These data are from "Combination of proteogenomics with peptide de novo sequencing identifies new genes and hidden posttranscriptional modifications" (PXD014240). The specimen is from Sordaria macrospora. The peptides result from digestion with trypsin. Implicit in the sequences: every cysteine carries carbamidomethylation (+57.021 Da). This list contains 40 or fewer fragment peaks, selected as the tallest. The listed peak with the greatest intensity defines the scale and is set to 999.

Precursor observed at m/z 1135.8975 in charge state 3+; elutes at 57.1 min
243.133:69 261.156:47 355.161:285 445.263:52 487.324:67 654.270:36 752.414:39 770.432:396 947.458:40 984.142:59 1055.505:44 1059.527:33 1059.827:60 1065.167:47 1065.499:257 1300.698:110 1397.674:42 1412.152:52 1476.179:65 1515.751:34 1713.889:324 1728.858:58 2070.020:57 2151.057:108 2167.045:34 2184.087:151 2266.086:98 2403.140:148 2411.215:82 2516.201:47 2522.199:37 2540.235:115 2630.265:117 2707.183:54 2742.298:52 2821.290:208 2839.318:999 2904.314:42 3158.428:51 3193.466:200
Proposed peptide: LVPEQPSDENINNNQPTSQPRPNFSDILNK
Probability correct: 90%
Molecular formula: C145H229N43O52
Calculated mass: 3404.6597 Da
Precursor error: +3.2 ppm
Matched intensity: 55%
Cleavages seen: 11 of 29
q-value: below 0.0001
Neutral mass: 3404.671 Da
Assignments:
243.133 69 unknown
261.156 47 y(2)
355.161 285 internal PEQ
445.263 52 unknown
487.324 67 y(4)
654.270 36 internal PEQPSD
752.414 39 unknown
770.432 396 unknown
947.458 40 unknown
984.142 59 unknown
1055.505 44 unknown
1059.527 33 unknown
1059.827 60 unknown
1065.167 47 y(28)(3+)
1065.499 257 unknown
1300.698 110 y(11)
1397.674 42 unknown
1412.152 52 unknown
1476.179 65 unknown
1515.751 34 unknown
1713.889 324 y(15)
1728.858 58 unknown
2070.020 57 y(18)
2151.057 108 unknown
2167.045 34 y(19)-17
2184.087 151 y(19)
2266.086 98 unknown
2403.140 148 unknown
2411.215 82 y(21)
2516.201 47 unknown
2522.199 37 y(22)-18
2540.235 115 y(22)
2630.265 117 unknown
2707.183 54 unknown
2742.298 52 y(24)
2821.290 208 unknown
2839.318 999 y(25)
2904.314 42 unknown
3158.428 51 unknown
3193.466 200 y(28)